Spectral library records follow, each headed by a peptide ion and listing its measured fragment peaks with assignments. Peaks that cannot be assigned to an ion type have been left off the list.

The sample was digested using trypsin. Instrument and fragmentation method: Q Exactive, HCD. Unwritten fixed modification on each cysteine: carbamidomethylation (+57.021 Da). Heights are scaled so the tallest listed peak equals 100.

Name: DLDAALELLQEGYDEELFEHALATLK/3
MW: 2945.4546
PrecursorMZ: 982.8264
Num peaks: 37
215.139 19 internal TL
229.118 62 b2
242.149 19 internal LQ
243.133 49 internal LE
258.108 56 internal QE
260.196 15 y2
300.155 16 internal LDA
314.170 17 internal ALE
344.145 100 b3
356.217 26 internal LEL
361.244 30 y3
371.192 34 internal LQE
415.182 55 b4
432.281 26 y4
458.224 14 a5
486.219 78 b5
545.365 19 y5
599.303 25 b6
616.402 23 y6
728.344 31 b7
753.460 30 y7
841.428 20 b8
868.428 19 y15++
882.504 25 y8
932.951 13 y16++
933.452 20 y16++ isotope
987.974 14 y17-H2O++
988.470 37 y17-NH3++
1029.571 36 y9
1053.521 17 y18++
1054.023 28 y18++ isotope
1142.654 23 y10
1271.699 20 y11
1400.740 18 y12
1515.767 28 y13
1735.853 36 y15
1864.893 22 y16
Confidence: confident, 99%

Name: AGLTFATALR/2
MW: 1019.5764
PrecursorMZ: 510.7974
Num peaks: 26
74.061 4 imm T
86.097 100 imm L/I
101.071 8 a2
120.081 15 imm F
129.066 5 b2
143.118 5 internal GL-CO
171.113 3 internal GL
175.119 11 y1
187.144 4 internal LT-CO
197.128 5 internal LT-H2O
215.139 6 internal LT
221.128 11 internal TF-CO
231.113 3 internal TF-H2O
242.150 9 b3
249.123 4 internal TF
254.150 4 internal GLT-H2O
272.160 4 internal GLT
325.187 5 b4-H2O
343.197 5 b4
359.240 4 y3
460.287 12 y4
466.272 2 y9-H2O++
501.790 2 precursor-H2O++
531.325 31 y5
678.393 31 y6
779.440 25 y7
Confidence: confident, 99%

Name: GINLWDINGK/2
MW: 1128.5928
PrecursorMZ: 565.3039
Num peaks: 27
84.081 7 imm K-NH3
86.097 54 imm L/I
87.056 23 imm N
88.040 4 imm D
129.102 9 y1-H2O
130.086 3 y1-NH3
143.118 100 a2
147.113 7 y1
159.091 14 imm W
171.112 34 b2
200.139 31 internal IN-CO
204.134 13 y2
228.134 13 internal IN
285.155 44 b3
301.150 10 y3-NH3
302.113 7 internal WD
318.176 25 y3
414.236 3 y4-NH3
415.196 6 internal LWD
431.260 14 y4
529.240 4 internal NLWD
546.287 21 y5
715.340 4 y6-NH3
732.365 31 y6
845.449 7 y7
942.465 4 y8-NH3
959.492 8 y8
Confidence: confident, 99%

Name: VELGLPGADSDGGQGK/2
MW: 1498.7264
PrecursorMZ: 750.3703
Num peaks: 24
129.102 11 y1-H2O
143.118 5 internal LG-CO
171.112 9 internal LG
201.123 19 a2
204.134 6 y2
229.118 40 b2
260.087 7 internal SDG
284.196 8 internal LGL
300.155 13 internal ELG
341.145 6 internal PGAD
342.202 5 b3
371.228 6 a4
399.223 23 b4
413.238 8 internal ELGL
446.235 18 y5
494.719 29 y11++
543.204 5 internal PGADSD
648.294 12 y7
763.320 5 y8
834.356 5 y9
891.378 10 y10
970.420 7 y11-H2O
988.431 100 y11
1158.536 6 y13
Confidence: confident, 99%

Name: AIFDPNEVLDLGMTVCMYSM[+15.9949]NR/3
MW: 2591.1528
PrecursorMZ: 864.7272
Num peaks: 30
185.128 44 b2
201.123 17 internal TV
212.102 29 internal PN
229.118 15 internal EV
244.092 15 internal NE
289.161 19 y2
341.145 49 internal PNE
440.214 39 internal PNEV
447.223 16 b4
459.230 26 y4-CH4SO
489.184 15 y7++
523.229 39 y4
622.292 28 y5-CH4SO
668.325 36 internal PNEVLD
686.291 53 y5
753.332 33 y6-CH4SO
787.360 16 b7
817.330 38 y6
886.429 29 b8
913.364 100 y7-CH4SO
977.362 96 y7
1012.432 29 y8-CH4SO
1076.431 28 y8
1113.478 25 y9-CH4SO
1114.538 17 b10
1177.480 30 y9
1284.649 40 b12
1301.539 21 y11-CH4SO
1365.539 18 y11
1415.693 17 b13
Confidence: confident, 99%

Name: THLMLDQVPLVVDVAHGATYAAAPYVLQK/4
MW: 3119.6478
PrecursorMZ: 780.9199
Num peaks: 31
229.118 11 internal LD
233.128 22 internal PY-CO
239.113 43 b2
244.092 19 internal DQ
257.160 13 y2-H2O
258.144 20 y2-NH3
261.123 32 internal PY
275.171 18 y2
310.212 20 internal VPL
352.197 56 b3
360.191 37 internal PYV
374.223 33 y6++
388.254 33 y3
473.275 12 internal PYVL
483.238 33 b4
487.323 20 y4
524.307 16 internal PLVVD
596.321 28 b5
650.385 14 y5
711.348 35 b6
747.438 100 y6
818.476 23 y7
839.406 86 b7
889.513 26 y8
938.476 74 b8
960.549 16 y9
987.027 12 y19++
987.531 20 y19++ isotope
990.524 12 b19-H2O++
1092.094 20 y21++
1092.597 43 y21++ isotope
Confidence: confident, 99%